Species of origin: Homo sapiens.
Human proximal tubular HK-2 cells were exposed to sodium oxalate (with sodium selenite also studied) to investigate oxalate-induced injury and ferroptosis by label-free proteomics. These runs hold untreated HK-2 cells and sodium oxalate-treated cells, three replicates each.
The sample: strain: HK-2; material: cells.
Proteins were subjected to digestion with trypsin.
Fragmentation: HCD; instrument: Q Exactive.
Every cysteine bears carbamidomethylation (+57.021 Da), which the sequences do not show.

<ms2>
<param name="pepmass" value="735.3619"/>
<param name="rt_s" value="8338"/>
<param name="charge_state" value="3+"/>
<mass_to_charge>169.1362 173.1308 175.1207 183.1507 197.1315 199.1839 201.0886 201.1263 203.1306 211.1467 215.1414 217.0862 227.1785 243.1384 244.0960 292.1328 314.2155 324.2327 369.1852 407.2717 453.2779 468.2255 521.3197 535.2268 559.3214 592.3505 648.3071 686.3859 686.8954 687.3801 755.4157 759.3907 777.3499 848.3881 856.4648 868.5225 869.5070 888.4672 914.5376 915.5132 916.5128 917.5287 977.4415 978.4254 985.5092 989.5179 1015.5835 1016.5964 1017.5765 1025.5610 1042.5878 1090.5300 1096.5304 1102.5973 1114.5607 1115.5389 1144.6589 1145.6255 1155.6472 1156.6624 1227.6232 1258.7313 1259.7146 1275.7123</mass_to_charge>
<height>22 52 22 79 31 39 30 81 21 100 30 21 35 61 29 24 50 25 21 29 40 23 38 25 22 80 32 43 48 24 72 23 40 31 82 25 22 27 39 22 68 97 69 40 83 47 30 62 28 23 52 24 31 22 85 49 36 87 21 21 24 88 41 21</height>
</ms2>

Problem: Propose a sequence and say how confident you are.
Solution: YQDQLEAEIEETYANFIK - 99%

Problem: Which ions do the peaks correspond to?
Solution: y9 at 1114.5607, y8 at 985.5092, y7 at 856.4648, y5 at 592.3505, y6 at 755.4157, b8 at 977.4415, b6 at 777.3499, y4 at 521.3197, b5 at 648.3071, b7 at 848.3881, y3 at 407.2717, b4 at 535.2268, b2 at 292.1328

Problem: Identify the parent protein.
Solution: Atlastin-2 (ATL2, Q8NHH9), residues 444 to 461.

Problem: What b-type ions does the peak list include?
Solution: b2, b4, b5, b6, b7 and b8.